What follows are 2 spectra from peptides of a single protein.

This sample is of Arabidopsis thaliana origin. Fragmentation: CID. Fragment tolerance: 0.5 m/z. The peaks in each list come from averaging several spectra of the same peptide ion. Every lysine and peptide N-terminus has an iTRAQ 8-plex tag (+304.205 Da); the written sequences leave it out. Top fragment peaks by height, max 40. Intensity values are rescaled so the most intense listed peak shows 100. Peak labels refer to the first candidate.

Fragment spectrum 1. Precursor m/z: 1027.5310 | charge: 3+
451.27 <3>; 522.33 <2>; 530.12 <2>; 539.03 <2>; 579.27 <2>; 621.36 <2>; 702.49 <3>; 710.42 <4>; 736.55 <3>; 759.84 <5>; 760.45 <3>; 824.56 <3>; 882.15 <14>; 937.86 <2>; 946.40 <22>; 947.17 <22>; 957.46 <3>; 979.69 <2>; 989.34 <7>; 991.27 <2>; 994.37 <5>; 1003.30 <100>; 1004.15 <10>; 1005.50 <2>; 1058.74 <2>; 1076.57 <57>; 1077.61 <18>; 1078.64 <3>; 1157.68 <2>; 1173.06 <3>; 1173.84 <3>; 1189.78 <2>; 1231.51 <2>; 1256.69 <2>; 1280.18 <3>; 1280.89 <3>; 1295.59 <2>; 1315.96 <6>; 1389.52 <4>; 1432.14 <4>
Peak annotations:
451.27,y1 +K
522.33,y2 +A
621.36,y3 +V
736.55,y4 +D
1076.57,y8
539.03,y8++
1189.78,y9 +I
710.42,b4
1157.68,b8
1256.69,b9 +V
702.49,b10++ +F
759.84,b11++ +D
824.56,b12++ +E
882.15,b13++ +D
946.40,b14++ +E
1003.30,b15++ +I
1173.06,b19++
1280.18,b21++ +DV
1315.96,b22++ +A
1077.61,y8 isotope
Sequences that fit:
- NAGYPHNVVFDEDEIPSGVDVAK 99%

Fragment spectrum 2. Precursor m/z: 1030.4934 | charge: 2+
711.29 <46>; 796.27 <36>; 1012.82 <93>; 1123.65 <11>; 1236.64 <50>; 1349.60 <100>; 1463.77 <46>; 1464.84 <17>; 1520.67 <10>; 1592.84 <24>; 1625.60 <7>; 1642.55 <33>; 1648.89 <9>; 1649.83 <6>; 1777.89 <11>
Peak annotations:
711.29,y7
1642.55,y15
1123.65,b7
1236.64,b8 +L
1349.60,b9 +L
1463.77,b10 +N
1520.67,b11 +G
1648.89,b13 +AG
1777.89,b14 +E
1625.60,y15-NH3
1464.84,b10 isotope
1649.83,b13 isotope
Sequences that fit:
- ISMDEQDLLNGAGETY 99%

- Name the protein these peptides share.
  Plastocyanin major isoform, chloroplastic (DRT112, P42699).

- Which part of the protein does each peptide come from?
  NAGYPHNVVFDEDEIPSGVDVAK (100-122), ISMDEQDLLNGAGETY (123-138).

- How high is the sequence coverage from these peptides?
  39 of 167 amino acid residues (23%).